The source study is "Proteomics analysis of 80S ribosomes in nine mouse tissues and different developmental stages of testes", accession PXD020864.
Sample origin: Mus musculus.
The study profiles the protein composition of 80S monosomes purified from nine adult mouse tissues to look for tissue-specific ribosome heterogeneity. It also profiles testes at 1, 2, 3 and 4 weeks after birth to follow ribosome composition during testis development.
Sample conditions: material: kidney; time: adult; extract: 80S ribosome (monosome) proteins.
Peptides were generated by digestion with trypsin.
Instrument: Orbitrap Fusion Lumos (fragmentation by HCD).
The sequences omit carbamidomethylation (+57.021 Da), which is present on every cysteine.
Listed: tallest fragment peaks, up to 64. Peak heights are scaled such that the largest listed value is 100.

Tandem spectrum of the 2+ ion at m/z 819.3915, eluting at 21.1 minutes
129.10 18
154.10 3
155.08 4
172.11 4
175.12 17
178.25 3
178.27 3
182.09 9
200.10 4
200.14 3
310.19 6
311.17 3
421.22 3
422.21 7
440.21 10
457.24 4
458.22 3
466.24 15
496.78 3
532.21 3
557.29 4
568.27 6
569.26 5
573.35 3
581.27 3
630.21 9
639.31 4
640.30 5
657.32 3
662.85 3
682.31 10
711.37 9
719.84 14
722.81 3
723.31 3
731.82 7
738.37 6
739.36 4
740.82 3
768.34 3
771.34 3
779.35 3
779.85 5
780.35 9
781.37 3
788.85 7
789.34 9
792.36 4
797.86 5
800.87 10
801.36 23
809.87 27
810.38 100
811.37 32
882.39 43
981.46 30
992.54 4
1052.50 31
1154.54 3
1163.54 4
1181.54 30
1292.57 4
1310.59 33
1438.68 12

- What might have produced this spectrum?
  QAKEEAVAETDQYR [0.99]

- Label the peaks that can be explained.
  a2 at 172.11, y1 at 175.12, b2-18 at 182.09, b2 at 200.10, AK internal at 200.14, b3-18 at 310.19, b3-17 at 311.17, b4-17 at 440.21, b4 at 457.24, AKEE internal at 458.22, y3 at 466.24, b5-18 at 568.27, b5-17 at 569.26, y4 at 581.27, b6-18 at 639.31, b6-17 at 640.30, b6 at 657.32, y5 at 682.31, y12(2+) at 719.84, b7-18 at 738.37, b7-17 at 739.36, parent-18(2+) at 810.38, y7 at 882.39, y8 at 981.46, y9 at 1052.50, b11-18 at 1154.54, y10-18 at 1163.54, y10 at 1181.54, y11-18 at 1292.57, y11 at 1310.59, y12 at 1438.68

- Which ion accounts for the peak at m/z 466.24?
  The m/z 466.24 peak is y3, meaning the last 3 residues (QYR), charge 1+.